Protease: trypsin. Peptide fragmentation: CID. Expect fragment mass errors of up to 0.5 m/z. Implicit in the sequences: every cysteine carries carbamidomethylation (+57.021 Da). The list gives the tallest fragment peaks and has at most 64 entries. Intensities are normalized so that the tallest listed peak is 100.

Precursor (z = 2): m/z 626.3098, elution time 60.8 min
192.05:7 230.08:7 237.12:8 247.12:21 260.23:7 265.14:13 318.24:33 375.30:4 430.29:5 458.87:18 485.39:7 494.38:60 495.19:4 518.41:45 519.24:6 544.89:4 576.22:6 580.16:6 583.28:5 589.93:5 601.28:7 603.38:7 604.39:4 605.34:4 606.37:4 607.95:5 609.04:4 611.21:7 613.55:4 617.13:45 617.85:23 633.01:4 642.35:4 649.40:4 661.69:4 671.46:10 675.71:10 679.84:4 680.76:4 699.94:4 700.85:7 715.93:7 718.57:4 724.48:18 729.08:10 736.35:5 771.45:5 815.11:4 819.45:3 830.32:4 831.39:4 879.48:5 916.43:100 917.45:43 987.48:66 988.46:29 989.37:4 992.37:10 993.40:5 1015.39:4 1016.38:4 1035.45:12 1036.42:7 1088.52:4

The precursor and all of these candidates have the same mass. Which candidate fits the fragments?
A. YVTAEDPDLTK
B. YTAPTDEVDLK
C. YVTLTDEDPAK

Result: B, YTAPTDEVDLK. The counts of b and y ions that match are 4 for A, 14 for B and 5 for C.

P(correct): 99%
Peaks accounted for: y2 (260.23) | y3 (375.30) | y5 (603.38) | y7 (819.45) | y8 (916.43) | y8^2+ (458.87) | y9 (987.48) | y9^2+ (494.38) | y10 (1088.52) | b2 (265.14) | b6 (649.40) | b9 (992.37) | b2-H2O (247.12) | b3-H2O (318.24) | a2 (237.12) | precursor-H2O^2+ (617.13) | y8 13C (917.45) | y9 13C (988.46) | b9 13C (993.40)